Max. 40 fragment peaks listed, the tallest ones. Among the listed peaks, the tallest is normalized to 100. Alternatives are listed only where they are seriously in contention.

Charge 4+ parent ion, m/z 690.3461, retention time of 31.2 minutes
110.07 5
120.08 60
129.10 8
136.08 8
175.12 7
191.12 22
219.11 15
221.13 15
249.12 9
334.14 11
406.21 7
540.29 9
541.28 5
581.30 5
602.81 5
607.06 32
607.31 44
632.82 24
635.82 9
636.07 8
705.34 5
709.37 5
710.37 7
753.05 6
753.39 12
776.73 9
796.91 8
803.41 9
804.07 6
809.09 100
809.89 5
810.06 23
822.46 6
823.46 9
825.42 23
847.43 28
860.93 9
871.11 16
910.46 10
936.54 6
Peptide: FADPAQRWHGSQLPAGLDRDAFFR (0.99)
Chemical formula: C125H180N38O34; Calculated monoisotopic mass: 2757.3524 Da; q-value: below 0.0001; Protein match: Abhydrolase family protein (Amuc_1391, B2UKU2); Protein's organism: Akkermansia muciniphila; Measured neutral mass: 2757.355 Da; Order not shown by the fragments: R7-H9, Q12-L13, P14-D18, R19-D20, A21-F23
Peak annotations: 175.12 -> y1 +R; 540.29 -> y4 +AFF; 406.21 -> y6 2+ +RD; 632.82 -> y11 2+; 753.39 -> y13 2+ +QL; 796.91 -> y14 2+ +S; 825.42 -> y15 2+ +G; 710.37 -> y18 3+ +RWH; 753.05 -> y19 3+ +Q; 776.73 -> y20 3+ +A; 809.09 -> y21 3+ +P; 607.06 -> y21 4+; 847.43 -> y22 3+ +D; 635.82 -> y22 4+; 871.11 -> y23 3+ +A; 219.11 -> b2 +FA; 334.14 -> b3 +D; 191.12 -> a2; 110.07 -> immonium H; 120.08 -> immonium F; 607.31 -> y21 4+ isotope; 636.07 -> y22 4+ isotope

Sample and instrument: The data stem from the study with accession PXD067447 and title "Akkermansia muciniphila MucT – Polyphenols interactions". Sample: Akkermansia muciniphila ATCC BAA-835. Recorded for this sample: strain: MucT (ATCC BAA-835); material: cells; medium: basal medium; treatment: vehicle control; time: 21 h. Digested with trypsin. These are HCD spectra acquired on Orbitrap Exploris 480.